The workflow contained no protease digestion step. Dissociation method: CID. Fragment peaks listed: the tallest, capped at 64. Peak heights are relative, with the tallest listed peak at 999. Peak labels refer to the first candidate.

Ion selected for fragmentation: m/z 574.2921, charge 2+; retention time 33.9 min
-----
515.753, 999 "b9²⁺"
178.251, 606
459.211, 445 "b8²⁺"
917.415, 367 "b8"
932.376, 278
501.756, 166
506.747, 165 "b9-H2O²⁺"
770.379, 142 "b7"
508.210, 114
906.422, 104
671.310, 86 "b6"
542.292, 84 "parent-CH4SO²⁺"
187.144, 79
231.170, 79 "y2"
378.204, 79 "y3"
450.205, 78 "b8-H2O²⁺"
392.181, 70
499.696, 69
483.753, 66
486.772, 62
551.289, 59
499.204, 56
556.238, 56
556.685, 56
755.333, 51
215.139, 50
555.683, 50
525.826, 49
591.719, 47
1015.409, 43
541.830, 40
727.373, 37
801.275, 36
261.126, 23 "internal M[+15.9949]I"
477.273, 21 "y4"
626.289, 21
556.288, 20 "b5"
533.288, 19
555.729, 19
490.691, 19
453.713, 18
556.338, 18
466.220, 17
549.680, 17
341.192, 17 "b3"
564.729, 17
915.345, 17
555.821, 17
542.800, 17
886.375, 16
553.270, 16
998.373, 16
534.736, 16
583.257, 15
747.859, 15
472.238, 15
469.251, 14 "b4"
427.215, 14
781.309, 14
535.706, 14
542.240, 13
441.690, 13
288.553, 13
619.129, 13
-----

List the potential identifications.
SPRQSDVM[+15.9949]IV (0.99)

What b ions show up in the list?
b3, b4, b5, b6, b7, b8 and b9.

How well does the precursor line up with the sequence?
-0.6 ppm, based on a calculated m/z of 574.2924.

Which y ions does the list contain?
y2, y3 and y4.

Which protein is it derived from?
NADH dehydrogenase [ubiquinone] iron-sulfur protein 7, mitochondrial (NDUFS7, O75251), residues 113 to 122.